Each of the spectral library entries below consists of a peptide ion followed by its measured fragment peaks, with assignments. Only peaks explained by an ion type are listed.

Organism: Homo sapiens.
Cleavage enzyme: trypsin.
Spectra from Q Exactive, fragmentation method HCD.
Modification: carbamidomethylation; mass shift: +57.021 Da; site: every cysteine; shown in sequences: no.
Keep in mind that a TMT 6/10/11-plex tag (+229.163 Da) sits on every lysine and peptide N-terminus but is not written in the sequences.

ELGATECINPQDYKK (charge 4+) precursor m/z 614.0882
133.043 = 16.2 C(cam) immonium
230.170 = 51.3 tag ion
359.212 = 15.8 b1
367.271 = 6.1 y2(2+)
376.276 = 21.6 y1
412.915 = 7.5 y6(3+)
448.802 = 33.8 y3(2+)
472.297 = 11.6 b2
506.316 = 42.9 y4(2+)
529.318 = 28.8 b3
561.830 = 10.8 y5-NH3(2+)
570.345 = 22.4 y5(2+)
572.361 = 6.7 a4
582.344 = 49.9 b4-H2O
600.355 = 41.6 b4
618.870 = 100.0 y6(2+)
667.380 = 8.2 y7-NH3(2+)
675.892 = 29.0 y7(2+)
683.393 = 18.8 b5-H2O
701.403 = 26.8 b5
812.431 = 7.2 b6-H2O
830.446 = 41.0 b6
962.478 = 12.1 a7
990.474 = 20.9 b7
Reliability: 99%

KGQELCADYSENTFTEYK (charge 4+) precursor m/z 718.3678
120.081 = 18.8 F immonium
136.076 = 16.8 Y immonium
198.088 = 5.6 int. NT-H2O
216.098 = 5.7 int. NT
230.170 = 21.1 tag ion
376.275 = 48.3 y1
451.279 = 15.0 b4(2+)
507.820 = 15.1 b5(2+)
539.339 = 47.2 y2
587.836 = 19.9 b6(2+)
623.355 = 13.8 b7(2+)
650.371 = 5.6 y3-H2O
668.381 = 24.0 y3
680.868 = 100.0 b8(2+)
762.400 = 17.3 b9(2+)
769.429 = 37.7 y4
796.910 = 14.7 b10-H2O(2+)
805.916 = 17.3 b10(2+)
861.433 = 6.2 b11-H2O(2+)
870.436 = 12.5 b11(2+)
901.549 = 4.5 b4
916.496 = 9.2 y5
927.457 = 8.3 b12(2+)
968.978 = 4.0 b13-H2O(2+)
1360.733 = 4.2 b8
Reliability: 99%

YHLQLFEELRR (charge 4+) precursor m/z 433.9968
120.081 = 40.5 F immonium
175.119 = 50.1 y1
214.155 = 14.4 int. LQ-CO
222.656 = 28.4 y3(2+)
230.170 = 59.5 tag ion
242.150 = 11.1 int. LQ
249.123 = 7.6 int. FE-CO
265.650 = 20.9 b2(2+)
277.118 = 10.4 int. FE
287.176 = 10.3 y4(2+)
314.194 = 6.1 y2-NH3
365.238 = 47.2 a1
386.221 = 31.2 b4(2+)
393.233 = 100.0 b1
425.232 = 25.4 y6(2+)
427.277 = 8.4 y3-NH3
442.764 = 10.3 b5(2+)
444.305 = 6.4 y3
481.774 = 29.1 y7(2+)
502.297 = 31.5 a2
530.292 = 94.4 b2
537.291 = 26.6 y8-NH3(2+)
545.802 = 18.0 y8(2+)
556.320 = 14.2 y4-NH3
602.345 = 8.9 y9(2+)
643.376 = 18.5 b3
685.362 = 16.3 y5-NH3
832.431 = 13.5 y6-NH3
849.455 = 5.9 y6
Reliability: 99%

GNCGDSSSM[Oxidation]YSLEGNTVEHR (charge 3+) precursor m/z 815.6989
175.119 = 53.7 y1
230.171 = 12.1 tag ion
295.151 = 13.9 y2-NH3
312.178 = 80.1 y2
401.234 = 18.0 b2
441.221 = 13.4 y3
561.265 = 23.1 b3
618.285 = 13.3 b4
641.334 = 10.5 y5
733.313 = 100.0 b5
755.377 = 19.9 y6
792.347 = 15.6 a6
802.333 = 12.5 b6-H2O
812.401 = 77.6 y7
820.345 = 34.3 b6
879.383 = 21.4 a7
889.366 = 18.0 b7-H2O
907.377 = 44.3 b7
941.443 = 61.7 y8
994.405 = 23.3 b8
1054.527 = 83.9 y9
1141.554 = 38.6 y10
Reliability: 90%

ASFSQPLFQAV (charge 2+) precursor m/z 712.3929
120.081 = 29.6 F immonium
183.149 = 19.3 int. PL-CO
200.103 = 3.7 int. QA
211.144 = 16.2 int. PL
230.170 = 9.1 tag ion
273.212 = 2.8 a1
276.134 = 15.1 int. FQ
299.171 = 7.9 y3-H2O
301.208 = 7.9 b1
347.172 = 3.5 int. FQA
358.212 = 4.4 int. PLF
388.239 = 12.9 b2
486.270 = 2.9 int. QPLF
507.314 = 6.0 a3
535.308 = 23.3 b3
594.344 = 5.1 a4
604.330 = 11.9 b4-H2O
622.340 = 25.1 b4
722.405 = 22.5 a5
732.388 = 14.1 b5-H2O
750.398 = 100.0 b5
847.449 = 7.3 b6
932.539 = 7.0 a7
960.536 = 16.8 b7
1107.606 = 3.1 b8
Reliability: 99%